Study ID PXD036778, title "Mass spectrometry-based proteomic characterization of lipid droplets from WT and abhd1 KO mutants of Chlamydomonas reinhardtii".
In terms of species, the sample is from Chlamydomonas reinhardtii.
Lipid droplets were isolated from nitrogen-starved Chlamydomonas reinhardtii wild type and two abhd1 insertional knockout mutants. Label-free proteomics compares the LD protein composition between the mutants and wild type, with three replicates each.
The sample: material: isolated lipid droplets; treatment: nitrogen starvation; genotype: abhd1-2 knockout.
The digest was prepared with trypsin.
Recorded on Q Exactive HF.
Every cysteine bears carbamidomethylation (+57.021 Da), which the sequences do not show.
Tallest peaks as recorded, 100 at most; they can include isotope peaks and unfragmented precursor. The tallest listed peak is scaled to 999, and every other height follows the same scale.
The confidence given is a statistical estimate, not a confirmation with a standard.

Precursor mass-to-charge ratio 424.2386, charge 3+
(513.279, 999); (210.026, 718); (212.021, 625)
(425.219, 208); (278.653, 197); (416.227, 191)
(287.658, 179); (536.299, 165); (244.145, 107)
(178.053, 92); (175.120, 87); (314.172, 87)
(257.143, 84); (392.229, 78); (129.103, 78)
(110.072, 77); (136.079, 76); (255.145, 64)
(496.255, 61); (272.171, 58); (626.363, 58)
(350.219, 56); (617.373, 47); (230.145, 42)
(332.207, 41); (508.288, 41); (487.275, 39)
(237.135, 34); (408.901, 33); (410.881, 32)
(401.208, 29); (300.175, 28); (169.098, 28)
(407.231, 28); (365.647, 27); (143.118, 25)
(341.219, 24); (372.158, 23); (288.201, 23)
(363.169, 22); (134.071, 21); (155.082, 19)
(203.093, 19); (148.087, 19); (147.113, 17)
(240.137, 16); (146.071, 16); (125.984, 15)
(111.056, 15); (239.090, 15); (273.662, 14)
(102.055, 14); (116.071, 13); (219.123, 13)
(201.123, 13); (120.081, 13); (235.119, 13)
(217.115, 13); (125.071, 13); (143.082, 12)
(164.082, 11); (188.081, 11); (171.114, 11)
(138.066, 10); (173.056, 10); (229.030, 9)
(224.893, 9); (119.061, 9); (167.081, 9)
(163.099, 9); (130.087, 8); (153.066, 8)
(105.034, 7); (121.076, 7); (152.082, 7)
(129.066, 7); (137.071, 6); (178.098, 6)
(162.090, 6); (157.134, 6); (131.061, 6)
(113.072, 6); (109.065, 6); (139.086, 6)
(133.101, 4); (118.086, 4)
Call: HVLHSALPGSPR
Estimated probability: 0.99
Mods: none; Theoretical neutral mass: 1269.6942 Da; Mass error: -0.2 ppm; Backbone bonds with an ion: 9 of 11; Species: Chlamydomonas reinhardtii; Residues whose order the peaks leave open: H1-V2, G9-S10
Annotated peaks: 110.072 imm. H | 155.082 internal PG | 175.120 y1 | 219.123 b2-H2O | 237.135 b2 | 244.145 b4++ | 255.145 y2-NH3 | 257.143 y5++ | 272.171 y2 | 278.653 b5-H2O++ | 287.658 b5++ | 314.172 b6-H2O++ | 332.207 b3-H2O | 350.219 b3 | 416.227 y4 | 487.275 b4 | 496.255 y5-NH3 | 513.279 y5 | 626.363 y6